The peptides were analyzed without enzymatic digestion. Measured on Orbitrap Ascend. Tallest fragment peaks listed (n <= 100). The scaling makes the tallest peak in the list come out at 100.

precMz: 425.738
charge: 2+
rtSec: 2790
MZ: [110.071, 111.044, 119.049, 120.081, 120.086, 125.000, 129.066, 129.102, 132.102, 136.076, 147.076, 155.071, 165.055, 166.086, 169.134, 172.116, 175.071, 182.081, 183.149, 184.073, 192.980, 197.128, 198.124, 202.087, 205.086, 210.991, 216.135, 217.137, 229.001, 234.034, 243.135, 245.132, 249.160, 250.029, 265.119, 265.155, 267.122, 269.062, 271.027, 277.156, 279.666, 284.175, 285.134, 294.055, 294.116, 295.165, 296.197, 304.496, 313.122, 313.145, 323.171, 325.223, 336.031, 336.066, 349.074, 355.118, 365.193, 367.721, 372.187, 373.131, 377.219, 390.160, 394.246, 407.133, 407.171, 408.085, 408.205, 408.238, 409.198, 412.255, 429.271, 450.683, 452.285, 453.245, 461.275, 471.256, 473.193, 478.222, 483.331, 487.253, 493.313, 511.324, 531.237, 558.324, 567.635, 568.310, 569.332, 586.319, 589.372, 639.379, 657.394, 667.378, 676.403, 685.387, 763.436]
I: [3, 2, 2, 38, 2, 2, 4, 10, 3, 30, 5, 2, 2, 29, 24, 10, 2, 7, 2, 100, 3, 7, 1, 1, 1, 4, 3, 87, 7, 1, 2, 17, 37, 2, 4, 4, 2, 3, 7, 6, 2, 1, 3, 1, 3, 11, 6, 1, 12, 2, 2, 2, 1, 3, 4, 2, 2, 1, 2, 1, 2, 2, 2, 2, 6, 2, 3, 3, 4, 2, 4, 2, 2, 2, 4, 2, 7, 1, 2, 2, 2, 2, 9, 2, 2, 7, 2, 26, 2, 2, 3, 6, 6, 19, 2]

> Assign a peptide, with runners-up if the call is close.
SSSKPVVF
Est. probability: 99%

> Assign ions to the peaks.
120.081 F immonium, 147.076 a2, 166.086 y1, 175.071 b2, 265.155 y2, 296.197 internal-PVV, 325.223 internal-KPV, 372.187 b4-H2O, 412.255 internal-SKPV, 461.275 y4, 487.253 b5, 558.324 a6, 568.310 b6-H2O, 586.319 b6, 589.372 y5, 657.394 a7, 667.378 b7-H2O, 676.403 y6, 685.387 b7, 763.436 y7

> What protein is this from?
Transcription factor E2F5 (E2F5, Q15329), residues 234 to 241.

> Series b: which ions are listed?
b2, b5, b6 and b7.

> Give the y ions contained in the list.
y1, y2, y4, y5, y6 and y7.

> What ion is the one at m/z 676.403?
Ion y6 is the peak at m/z 676.403: the last 6 residues (SKPVVF), charge 1+.